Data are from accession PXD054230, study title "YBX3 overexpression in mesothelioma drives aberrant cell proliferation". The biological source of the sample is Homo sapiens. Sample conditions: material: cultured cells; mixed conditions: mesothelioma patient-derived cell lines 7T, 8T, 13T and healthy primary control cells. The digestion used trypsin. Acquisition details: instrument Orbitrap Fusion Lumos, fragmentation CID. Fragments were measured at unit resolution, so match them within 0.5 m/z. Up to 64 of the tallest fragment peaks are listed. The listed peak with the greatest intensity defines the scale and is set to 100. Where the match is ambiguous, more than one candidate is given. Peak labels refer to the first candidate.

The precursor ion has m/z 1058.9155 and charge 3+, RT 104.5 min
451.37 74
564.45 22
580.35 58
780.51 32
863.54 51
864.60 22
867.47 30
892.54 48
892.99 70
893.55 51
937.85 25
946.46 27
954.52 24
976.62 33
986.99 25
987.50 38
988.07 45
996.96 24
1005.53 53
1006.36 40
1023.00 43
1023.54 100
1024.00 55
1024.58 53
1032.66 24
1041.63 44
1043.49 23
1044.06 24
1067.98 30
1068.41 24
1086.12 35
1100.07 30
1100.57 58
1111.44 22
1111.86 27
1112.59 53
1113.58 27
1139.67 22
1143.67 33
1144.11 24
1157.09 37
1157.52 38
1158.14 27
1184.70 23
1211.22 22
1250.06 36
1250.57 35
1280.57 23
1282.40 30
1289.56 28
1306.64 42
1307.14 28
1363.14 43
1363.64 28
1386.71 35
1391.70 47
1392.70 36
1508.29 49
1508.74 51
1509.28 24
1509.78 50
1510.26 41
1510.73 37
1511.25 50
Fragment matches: y1 (451.37); y2 (564.45); y7 (1111.86); y14^2 (892.99); y24^2 (1386.71); b7 (1005.53); b11 (1391.70); b18^2 (1032.66); b22^2 (1250.06); b23^2 (1306.64); b24^2 (1363.14); a11 (1363.64); b7+i (1006.36); b11+i (1392.70)
Ranked matches:
1. [+304.2071]-VATAQDDITGDGTTSNVLIIGELLK[+304.2071] + a sodium ion in place of a proton (+21.982 Da) (site open) (0.40)